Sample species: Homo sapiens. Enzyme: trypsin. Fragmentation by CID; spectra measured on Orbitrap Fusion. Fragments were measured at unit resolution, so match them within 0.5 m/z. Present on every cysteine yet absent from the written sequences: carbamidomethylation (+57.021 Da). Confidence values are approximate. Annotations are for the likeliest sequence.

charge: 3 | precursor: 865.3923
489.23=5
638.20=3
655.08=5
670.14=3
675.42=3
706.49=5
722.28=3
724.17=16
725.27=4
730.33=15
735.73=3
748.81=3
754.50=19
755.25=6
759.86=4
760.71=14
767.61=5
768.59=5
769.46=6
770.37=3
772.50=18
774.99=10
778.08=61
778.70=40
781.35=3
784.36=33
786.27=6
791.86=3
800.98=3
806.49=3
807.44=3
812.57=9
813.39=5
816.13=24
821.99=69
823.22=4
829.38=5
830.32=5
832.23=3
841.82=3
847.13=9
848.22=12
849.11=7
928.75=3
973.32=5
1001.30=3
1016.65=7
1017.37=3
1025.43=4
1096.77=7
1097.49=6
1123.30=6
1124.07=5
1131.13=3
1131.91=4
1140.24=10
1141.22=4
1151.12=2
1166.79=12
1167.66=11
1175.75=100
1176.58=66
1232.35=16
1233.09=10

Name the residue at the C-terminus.
That is leucine or isoleucine (L/I).

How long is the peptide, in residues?
23 residues in total.

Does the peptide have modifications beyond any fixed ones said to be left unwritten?
None.

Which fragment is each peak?
1025.43 = b8; 675.42 = b12++; 848.22 = b15++; 1140.24 = b20++; 760.71 = b20+++; 1175.75 = b21++; 784.36 = b21+++; 1232.35 = b22++; 821.99 = b22+++; 1166.79 = b21-H2O++

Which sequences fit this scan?
YWCNDGKTPGAVNACHLSCSALL - 0.99

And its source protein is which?
Lysozyme C (LYZ, P61626), residues 81 to 103.

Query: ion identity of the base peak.
Peak m/z 1175.75 -> b21++: the first 21 residues (YWCNDGKTPGAVNACHLSCSA), charge 2+.